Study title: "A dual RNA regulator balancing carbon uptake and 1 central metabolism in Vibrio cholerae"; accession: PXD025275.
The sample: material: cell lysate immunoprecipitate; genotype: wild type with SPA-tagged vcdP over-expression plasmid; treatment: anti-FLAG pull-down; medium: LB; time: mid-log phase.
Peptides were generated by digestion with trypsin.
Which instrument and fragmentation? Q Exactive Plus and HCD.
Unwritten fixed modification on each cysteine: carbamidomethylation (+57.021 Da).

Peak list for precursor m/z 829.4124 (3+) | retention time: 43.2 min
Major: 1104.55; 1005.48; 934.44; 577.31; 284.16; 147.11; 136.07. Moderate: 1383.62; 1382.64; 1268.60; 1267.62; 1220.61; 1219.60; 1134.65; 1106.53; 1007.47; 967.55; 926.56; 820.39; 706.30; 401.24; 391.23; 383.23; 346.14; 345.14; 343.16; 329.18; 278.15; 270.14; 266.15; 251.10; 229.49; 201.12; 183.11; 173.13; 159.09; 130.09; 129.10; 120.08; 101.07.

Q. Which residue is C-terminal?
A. Lysine, symbol K.

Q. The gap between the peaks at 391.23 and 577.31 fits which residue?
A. A gap of 186.08 fits tryptophan (W), residue mass 186.08.

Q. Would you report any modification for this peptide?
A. No, nothing to report.

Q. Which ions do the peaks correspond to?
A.
147.11: y1 +K
278.15: y2 +M
391.23: y3 +L
577.31: y4 +W
820.39: y6 +NE
934.44: y7 +N
1005.48: y8 +A
1104.55: y9 +V
1267.62: y10 +Y
1382.64: y11 +D
201.12: b2 +LS
401.24: b4 +TV
1219.60: b11
129.10: y1-H2O
130.09: y1-NH3
183.11: b2-H2O
284.16: b3-H2O
383.23: b4-H2O
173.13: a2
343.16: QVD internal
345.14: SEQ internal
101.07: immonium Q
120.08: immonium F
136.07: immonium Y
159.09: immonium W

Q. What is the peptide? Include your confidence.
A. LSTVIFSEQVDYVANNEWLMK [firm, 99%]